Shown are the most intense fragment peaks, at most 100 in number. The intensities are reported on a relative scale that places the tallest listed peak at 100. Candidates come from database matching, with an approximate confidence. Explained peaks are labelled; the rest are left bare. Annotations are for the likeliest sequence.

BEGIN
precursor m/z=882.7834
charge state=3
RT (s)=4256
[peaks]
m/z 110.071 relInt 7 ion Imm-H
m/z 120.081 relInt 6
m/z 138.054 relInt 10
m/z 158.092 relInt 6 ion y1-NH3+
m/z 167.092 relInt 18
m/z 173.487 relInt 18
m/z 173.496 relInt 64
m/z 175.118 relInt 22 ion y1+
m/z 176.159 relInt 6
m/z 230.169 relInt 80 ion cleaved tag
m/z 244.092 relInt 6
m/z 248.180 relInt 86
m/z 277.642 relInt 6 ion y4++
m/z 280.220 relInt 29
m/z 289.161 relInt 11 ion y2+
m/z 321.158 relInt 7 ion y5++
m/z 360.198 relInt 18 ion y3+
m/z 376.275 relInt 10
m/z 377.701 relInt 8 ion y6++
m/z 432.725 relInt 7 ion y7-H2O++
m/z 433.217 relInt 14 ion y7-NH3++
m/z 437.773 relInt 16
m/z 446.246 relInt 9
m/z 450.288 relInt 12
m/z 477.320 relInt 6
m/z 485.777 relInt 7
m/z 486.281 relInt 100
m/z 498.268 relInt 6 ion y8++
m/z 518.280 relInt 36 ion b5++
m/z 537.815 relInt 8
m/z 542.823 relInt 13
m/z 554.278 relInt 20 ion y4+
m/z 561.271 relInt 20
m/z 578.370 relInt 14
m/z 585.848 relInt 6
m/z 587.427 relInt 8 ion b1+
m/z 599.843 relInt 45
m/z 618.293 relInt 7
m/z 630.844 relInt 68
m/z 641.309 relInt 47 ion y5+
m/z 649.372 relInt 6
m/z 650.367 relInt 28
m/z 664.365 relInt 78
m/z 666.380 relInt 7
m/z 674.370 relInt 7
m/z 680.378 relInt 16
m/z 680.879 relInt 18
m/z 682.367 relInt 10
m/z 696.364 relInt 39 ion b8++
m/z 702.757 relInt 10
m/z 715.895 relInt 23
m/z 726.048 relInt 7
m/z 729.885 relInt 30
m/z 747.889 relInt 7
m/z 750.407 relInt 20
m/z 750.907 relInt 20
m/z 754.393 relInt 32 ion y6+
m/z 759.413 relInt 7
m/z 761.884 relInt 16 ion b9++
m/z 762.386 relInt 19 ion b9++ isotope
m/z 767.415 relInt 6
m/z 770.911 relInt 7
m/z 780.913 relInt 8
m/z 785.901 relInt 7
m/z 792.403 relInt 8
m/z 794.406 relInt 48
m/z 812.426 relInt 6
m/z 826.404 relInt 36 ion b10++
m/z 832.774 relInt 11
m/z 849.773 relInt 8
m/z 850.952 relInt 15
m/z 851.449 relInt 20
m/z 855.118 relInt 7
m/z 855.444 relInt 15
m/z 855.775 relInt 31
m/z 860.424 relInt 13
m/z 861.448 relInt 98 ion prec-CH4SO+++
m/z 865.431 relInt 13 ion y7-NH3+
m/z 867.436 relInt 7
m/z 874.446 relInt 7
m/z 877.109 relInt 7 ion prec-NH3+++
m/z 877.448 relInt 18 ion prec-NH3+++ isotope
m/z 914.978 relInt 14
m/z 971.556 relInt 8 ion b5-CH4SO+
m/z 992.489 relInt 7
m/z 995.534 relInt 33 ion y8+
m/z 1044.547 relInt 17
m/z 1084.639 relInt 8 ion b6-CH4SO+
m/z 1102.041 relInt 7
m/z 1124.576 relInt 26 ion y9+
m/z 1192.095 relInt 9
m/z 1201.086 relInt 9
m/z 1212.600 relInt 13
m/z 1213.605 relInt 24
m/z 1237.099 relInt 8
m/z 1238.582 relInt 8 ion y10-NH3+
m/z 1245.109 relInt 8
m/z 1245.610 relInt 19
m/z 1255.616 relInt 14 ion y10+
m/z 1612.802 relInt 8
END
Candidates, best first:
1) [TMT6plex]-K[TMT6plex]M[Oxidation]EGDLNEMEIQLSH[Carbamidomethyl]ANR (90%)
Calculated mass: 2645.3307 Da; Mass error: -0.9 ppm; Explained intensity: 35%; Precursor neutral mass: 2645.328 Da; Residues whose order the peaks leave open: M2-D5, L6-E8, I11-Q12

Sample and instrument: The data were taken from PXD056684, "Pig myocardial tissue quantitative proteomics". The sample derives from Sus scrofa domesticus. The sample: strain: Large White; material: myocardial tissue. Proteins were cut into peptides with trypsin. Measured on Orbitrap Fusion (HCD).